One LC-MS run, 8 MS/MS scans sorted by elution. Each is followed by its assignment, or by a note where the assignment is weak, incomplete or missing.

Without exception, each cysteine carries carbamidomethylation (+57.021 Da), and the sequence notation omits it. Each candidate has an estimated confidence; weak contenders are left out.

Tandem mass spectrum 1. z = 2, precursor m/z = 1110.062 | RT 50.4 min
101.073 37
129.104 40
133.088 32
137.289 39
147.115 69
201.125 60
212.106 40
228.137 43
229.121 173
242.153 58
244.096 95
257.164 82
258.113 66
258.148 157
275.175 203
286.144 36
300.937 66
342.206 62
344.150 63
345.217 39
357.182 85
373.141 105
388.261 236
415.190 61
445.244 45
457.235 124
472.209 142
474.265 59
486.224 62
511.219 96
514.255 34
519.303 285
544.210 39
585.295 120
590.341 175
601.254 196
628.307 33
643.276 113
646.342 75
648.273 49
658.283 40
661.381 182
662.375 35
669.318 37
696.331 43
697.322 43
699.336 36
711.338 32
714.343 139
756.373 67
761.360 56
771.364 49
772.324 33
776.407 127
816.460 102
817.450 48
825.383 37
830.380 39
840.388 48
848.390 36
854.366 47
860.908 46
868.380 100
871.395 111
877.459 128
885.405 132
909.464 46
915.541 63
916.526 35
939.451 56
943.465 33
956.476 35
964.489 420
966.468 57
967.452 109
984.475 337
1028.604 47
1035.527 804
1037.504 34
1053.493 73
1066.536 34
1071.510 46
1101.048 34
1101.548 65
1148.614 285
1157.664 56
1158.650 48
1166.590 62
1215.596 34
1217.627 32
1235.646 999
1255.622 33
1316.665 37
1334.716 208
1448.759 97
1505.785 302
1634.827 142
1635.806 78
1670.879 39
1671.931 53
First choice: IDIDQEGNVSIASTDAAMIQK
Posterior probability: 0.99
Matched intensity: 74%
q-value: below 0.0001
What each peak is: 147.115 is y1, 275.175 is y2, 388.261 is y3, 519.303 is y4, 590.341 is y5, 661.381 is y6, 776.407 is y7, 877.459 is y8, 964.489 is y9, 1035.527 is y10, 1148.614 is y11, 1235.646 is y12, 1334.716 is y13, 1448.759 is y14, 1505.785 is y15, 1634.827 is y16, 229.121 is b2, 342.206 is b3, 457.235 is b4, 585.295 is b5, 714.343 is b6, 771.364 is b7, 885.405 is b8, 984.475 is b9, 1071.510 is b10, 1255.622 is b12, 129.104 is y1-H2O, 257.164 is y2-H2O, 258.148 is y2-NH3, 1217.627 is y12-H2O, 696.331 is b6-H2O, 868.380 is b8-NH3, 966.468 is b9-H2O, 967.452 is b9-NH3, 1053.493 is b10-H2O, 1166.590 is b11-H2O, 201.125 is a2, 956.476 is a9, 1101.048 is precursor-H2O^2+, 1101.548 is precursor-NH3^2+, 242.153 is internal-IQ, 244.096 is internal-DQ, 258.113 is internal-QE, 344.150 is internal-DID, 357.182 is internal-IDQ, 373.141 is internal-DQE, 472.209 is internal-DIDQ, 486.224 is internal-IDQE, 101.073 is Imm-Q

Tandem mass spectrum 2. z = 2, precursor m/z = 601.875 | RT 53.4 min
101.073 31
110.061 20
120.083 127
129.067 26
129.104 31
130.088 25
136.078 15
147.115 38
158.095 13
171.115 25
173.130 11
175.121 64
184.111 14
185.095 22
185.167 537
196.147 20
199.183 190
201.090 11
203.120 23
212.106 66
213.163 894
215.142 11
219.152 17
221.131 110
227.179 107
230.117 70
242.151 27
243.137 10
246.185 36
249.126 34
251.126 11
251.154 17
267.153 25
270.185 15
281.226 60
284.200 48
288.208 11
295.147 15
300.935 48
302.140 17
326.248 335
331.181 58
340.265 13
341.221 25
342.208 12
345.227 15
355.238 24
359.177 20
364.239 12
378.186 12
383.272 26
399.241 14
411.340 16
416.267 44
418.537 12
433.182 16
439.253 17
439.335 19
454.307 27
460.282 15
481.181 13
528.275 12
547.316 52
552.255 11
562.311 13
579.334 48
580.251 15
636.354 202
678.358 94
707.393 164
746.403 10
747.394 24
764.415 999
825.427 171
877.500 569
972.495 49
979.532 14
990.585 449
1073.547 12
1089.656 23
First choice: IVILGAGYAGLR
Posterior probability: 0.99
Matched intensity: 75%
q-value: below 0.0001
What each peak is: 175.121 is y1, 288.208 is y2, 345.227 is y3, 416.267 is y4, 579.334 is y5, 636.354 is y6, 707.393 is y7, 764.415 is y8, 877.500 is y9, 439.253 is y9^2+, 990.585 is y10, 1089.656 is y11, 213.163 is b2, 326.248 is b3, 439.335 is b4, 158.095 is y1-NH3, 399.241 is y4-NH3, 562.311 is y5-NH3, 747.394 is y8-NH3, 185.167 is a2, 411.340 is a4, 171.115 is internal-LG, 199.183 is internal-IL-CO, 227.179 is internal-IL, 242.151 is internal-LGA, 284.200 is internal-ILG, 355.238 is internal-ILGA, 383.272 is internal-VILG, 136.078 is Imm-Y
Probably mixed in: GATFFMSDVVK [z=2] - 129.067 is b2, 147.115 is y1, 230.117 is b3, 246.185 is y2, 460.282 is y4, 547.316 is y5, 678.358 is y6, 825.427 is y7, 972.495 is y8, 1073.547 is y9

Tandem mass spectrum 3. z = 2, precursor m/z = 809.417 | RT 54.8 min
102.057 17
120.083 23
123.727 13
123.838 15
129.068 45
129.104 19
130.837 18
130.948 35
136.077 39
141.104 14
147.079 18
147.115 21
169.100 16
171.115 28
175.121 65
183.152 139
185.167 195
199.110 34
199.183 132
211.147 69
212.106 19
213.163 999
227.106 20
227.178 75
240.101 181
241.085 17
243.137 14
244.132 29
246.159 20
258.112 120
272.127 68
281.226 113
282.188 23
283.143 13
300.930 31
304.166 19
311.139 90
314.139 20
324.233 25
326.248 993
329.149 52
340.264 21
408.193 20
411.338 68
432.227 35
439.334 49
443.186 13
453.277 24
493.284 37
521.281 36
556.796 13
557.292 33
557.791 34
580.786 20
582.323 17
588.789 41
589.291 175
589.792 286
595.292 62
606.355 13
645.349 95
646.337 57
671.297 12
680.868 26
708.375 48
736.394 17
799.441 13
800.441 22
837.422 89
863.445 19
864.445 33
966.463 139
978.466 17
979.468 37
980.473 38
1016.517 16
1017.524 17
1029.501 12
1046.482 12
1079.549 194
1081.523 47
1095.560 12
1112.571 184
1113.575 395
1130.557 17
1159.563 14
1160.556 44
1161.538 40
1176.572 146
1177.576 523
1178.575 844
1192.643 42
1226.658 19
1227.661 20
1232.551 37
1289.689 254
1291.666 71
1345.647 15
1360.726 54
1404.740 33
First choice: EQAPILEEIYQER
Posterior probability: 0.90
Matched intensity: 20%
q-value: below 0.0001
What each peak is: 175.121 is y1, 304.166 is y2, 432.227 is y3, 595.292 is y4, 708.375 is y5, 837.422 is y6, 966.463 is y7, 1079.549 is y8, 1192.643 is y9, 1289.689 is y10, 645.349 is y10^2+, 1360.726 is y11, 680.868 is y11^2+, 258.112 is b2, 329.149 is b3, 240.101 is b2-H2O, 241.085 is b2-NH3, 311.139 is b3-H2O, 408.193 is b4-H2O, 521.281 is b5-H2O, 102.057 is a1, 136.077 is Imm-Y
Probably mixed in: VLLIPTDEEVM(+15.99)IAR [z=2] - 213.163 is b2, 246.159 is y2, 326.248 is b3, 439.334 is b4, 863.445 is y7, 978.466 is y8, 1176.572 is y10

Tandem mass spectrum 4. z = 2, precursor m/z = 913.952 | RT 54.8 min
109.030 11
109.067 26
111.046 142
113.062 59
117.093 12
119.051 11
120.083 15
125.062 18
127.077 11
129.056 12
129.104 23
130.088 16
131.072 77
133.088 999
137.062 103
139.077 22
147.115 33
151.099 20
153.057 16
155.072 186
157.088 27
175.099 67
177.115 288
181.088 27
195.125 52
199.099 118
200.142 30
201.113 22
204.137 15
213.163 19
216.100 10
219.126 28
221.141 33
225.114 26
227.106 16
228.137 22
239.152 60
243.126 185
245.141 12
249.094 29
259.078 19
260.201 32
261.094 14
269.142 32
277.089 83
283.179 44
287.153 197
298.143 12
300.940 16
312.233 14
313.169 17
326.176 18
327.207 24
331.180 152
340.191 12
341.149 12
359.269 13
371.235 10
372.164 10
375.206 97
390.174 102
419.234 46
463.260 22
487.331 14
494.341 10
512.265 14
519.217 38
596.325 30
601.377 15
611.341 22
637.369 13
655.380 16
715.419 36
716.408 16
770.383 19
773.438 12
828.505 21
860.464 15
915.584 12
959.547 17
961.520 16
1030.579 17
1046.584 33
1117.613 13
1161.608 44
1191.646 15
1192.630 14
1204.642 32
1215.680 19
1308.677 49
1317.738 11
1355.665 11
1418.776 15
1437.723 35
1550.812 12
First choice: M(+15.99)ELEFDSMINNGAVIK
Posterior probability: 0.90
Matched intensity: 16%
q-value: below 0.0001
What each peak is: 147.115 is y1, 260.201 is y2, 359.269 is y3, 487.331 is y5, 601.377 is y6, 715.419 is y7, 828.505 is y8, 959.547 is y9, 1046.584 is y10, 1161.608 is y11, 1308.677 is y12, 1437.723 is y13, 1550.812 is y14, 277.089 is b2, 390.174 is b3, 519.217 is b4, 129.104 is y1-H2O, 130.088 is y1-NH3, 259.078 is b2-H2O, 326.176 is b3-CH4SO, 372.164 is b3-H2O, 249.094 is a2, 120.083 is Imm-F
Probably mixed in: GGFIHVPYIPEQVIEK [z=2] - 375.206 is b4, 512.265 is b5, 611.341 is b6, 1215.680 is y10

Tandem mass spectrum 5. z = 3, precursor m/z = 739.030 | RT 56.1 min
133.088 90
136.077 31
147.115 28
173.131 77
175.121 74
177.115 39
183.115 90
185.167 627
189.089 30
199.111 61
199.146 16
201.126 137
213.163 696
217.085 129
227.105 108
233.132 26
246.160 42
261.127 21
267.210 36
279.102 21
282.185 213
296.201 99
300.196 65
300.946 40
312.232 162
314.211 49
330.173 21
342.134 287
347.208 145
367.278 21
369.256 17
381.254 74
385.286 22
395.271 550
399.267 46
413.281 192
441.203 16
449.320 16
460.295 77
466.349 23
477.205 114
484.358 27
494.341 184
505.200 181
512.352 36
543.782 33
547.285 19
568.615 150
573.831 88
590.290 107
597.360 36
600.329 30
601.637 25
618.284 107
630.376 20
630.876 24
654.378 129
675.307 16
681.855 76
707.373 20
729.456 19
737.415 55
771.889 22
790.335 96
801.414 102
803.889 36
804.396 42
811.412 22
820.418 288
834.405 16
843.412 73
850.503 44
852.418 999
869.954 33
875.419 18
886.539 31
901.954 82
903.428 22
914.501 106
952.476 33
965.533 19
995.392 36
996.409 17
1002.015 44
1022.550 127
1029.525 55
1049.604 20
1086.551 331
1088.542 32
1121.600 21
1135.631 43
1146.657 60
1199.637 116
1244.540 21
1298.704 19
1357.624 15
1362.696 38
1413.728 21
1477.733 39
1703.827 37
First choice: MRGYDQDEVNDYLDQIIK
Posterior probability: 0.60
What each peak is: 147.115 is y1, 729.456 is y6, 1121.600 is y9, 995.392 is b8, 136.077 is Imm-Y

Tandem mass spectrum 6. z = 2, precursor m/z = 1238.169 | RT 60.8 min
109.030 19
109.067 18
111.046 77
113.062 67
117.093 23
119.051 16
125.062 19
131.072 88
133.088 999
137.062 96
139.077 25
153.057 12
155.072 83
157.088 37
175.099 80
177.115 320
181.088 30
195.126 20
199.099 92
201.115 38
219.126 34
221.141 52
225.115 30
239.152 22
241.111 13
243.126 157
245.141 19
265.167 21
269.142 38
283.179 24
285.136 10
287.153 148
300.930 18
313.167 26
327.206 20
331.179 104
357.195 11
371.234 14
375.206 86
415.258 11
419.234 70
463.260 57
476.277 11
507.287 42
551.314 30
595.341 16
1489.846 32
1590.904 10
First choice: EIANQLSETPTTQGVFAVISLEK
Posterior probability: 0.60
What each peak is: 476.277 is y4, 1489.846 is y14, 1590.904 is y15, 371.234 is y3-H2O

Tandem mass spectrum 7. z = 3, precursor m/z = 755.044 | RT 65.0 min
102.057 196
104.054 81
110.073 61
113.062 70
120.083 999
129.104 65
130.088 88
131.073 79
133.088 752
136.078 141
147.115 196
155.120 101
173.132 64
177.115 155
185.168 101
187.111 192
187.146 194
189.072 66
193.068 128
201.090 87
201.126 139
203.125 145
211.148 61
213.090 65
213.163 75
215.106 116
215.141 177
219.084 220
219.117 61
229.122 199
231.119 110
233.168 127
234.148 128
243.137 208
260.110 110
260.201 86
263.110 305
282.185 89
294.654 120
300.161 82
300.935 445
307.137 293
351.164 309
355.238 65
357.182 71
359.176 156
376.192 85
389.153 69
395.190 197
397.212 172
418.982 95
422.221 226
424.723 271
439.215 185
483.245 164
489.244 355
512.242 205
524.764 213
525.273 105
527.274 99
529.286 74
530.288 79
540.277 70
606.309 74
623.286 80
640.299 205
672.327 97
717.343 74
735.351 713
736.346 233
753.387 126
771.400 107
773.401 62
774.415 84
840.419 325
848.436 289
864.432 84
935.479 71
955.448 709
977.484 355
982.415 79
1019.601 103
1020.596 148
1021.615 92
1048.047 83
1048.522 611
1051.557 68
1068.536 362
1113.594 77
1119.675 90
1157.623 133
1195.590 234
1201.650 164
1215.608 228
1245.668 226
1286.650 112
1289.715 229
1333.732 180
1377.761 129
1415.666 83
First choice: HGINPSEIEAFIDSLQDYSK
Posterior probability: 0.99
Matched intensity: 52%
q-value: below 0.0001
What each peak is: 147.115 is y1, 234.148 is y2, 397.212 is y3, 512.242 is y4, 640.299 is y5, 753.387 is y6, 840.419 is y7, 955.448 is y8, 1068.536 is y9, 1215.608 is y10, 1286.650 is y11, 422.221 is b4, 606.309 is b6, 735.351 is b7, 848.436 is b8, 424.723 is b8^2+, 977.484 is b9, 489.244 is b9^2+, 1048.522 is b10, 524.764 is b10^2+, 1195.590 is b11, 129.104 is y1-H2O, 130.088 is y1-NH3, 294.654 is b6-H2O^2+, 717.343 is b7-H2O, 359.176 is b7-H2O^2+, 173.132 is internal-SL-CO, 201.090 is internal-EA, 201.126 is internal-SL, 215.141 is internal-EI-CO, 219.117 is internal-AF, 229.122 is internal-ID, 243.137 is internal-EI, 357.182 is internal-LQD, 376.192 is internal-FID, 102.057 is Imm-E, 110.073 is Imm-H, 120.083 is Imm-F, 136.078 is Imm-Y

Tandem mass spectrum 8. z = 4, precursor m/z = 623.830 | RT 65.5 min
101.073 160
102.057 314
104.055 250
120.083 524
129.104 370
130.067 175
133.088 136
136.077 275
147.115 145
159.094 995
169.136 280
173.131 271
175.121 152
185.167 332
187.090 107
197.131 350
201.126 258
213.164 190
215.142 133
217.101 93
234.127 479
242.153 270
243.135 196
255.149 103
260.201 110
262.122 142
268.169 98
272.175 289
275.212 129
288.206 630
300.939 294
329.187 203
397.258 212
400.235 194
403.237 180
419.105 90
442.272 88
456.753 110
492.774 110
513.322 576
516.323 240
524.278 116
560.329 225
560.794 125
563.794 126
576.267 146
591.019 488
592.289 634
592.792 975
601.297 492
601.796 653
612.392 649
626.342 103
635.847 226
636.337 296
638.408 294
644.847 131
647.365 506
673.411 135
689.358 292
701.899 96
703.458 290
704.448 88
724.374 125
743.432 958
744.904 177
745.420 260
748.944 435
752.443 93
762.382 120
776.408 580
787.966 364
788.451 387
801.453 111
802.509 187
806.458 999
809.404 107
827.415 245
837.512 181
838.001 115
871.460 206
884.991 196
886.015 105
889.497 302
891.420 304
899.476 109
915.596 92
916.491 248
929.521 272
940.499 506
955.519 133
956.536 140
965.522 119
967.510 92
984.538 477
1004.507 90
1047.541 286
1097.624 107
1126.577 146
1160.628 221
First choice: VKEEFEELSLQLMQDIYHLK
Posterior probability: 0.99
Matched intensity: 21%
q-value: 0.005
What each peak is: 147.115 is y1, 260.201 is y2, 397.258 is y3, 133.088 is y3^3+, 560.329 is y4, 673.411 is y5, 788.451 is y6, 916.491 is y7, 1047.541 is y8, 524.278 is y8^2+, 1160.628 is y9, 644.847 is y10^2+, 744.904 is y12^2+, 801.453 is y13^2+, 762.382 is b6, 891.420 is b7, 1004.507 is b8, 129.104 is y1-H2O, 899.476 is y7-NH3, 635.847 is y10-H2O^2+, 636.337 is y10-NH3^2+, 101.073 is Imm-Q, 102.057 is Imm-E, 104.055 is Imm-M, 120.083 is Imm-F, 136.077 is Imm-Y
Probably mixed in: LDHFLSNLWMVLQPR [z=3] - 175.121 is y1, 272.175 is y2, 400.235 is y3, 513.322 is y4, 612.392 is y5, 626.342 is b5, 743.432 is y6, 827.415 is b7, 940.499 is b8, 1126.577 is b9

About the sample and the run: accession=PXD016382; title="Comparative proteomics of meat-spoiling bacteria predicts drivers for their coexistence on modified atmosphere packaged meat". Protein cleavage by trypsin. Instrument: Q Exactive HF-X, HCD.